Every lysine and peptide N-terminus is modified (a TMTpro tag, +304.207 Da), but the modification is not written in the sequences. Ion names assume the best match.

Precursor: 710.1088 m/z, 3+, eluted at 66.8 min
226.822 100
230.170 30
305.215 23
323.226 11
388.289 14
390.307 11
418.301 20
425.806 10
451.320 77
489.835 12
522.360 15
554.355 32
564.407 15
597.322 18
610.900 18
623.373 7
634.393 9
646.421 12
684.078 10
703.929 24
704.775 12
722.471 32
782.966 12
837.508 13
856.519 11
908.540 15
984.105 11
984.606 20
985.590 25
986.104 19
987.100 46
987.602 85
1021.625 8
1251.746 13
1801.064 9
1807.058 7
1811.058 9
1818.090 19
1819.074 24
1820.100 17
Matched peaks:
451.320	y1
564.407	y2
722.471	y4
837.508	y5
908.540	y6
1021.625	y7
418.301	b1
425.806	b2++
489.835	b3++
554.355	b4++
610.900	b5++
646.421	b6++
703.929	b7++
782.966	b9++
390.307	a1
305.215	intact tag
Top hit: LKQELAN(deam)GTLK
Reliability: 99%
Other possibilities: n/a
Modifications: deamidation on N7
Formula: C77[13C]21H169N17[15N]6O27
Calculated mass: 2127.3085 Da
Share of listed intensity explained: 38%
Bond coverage: 9 of 10

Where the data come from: Protein digestion was performed with trypsin. Instrument = Orbitrap Fusion Lumos.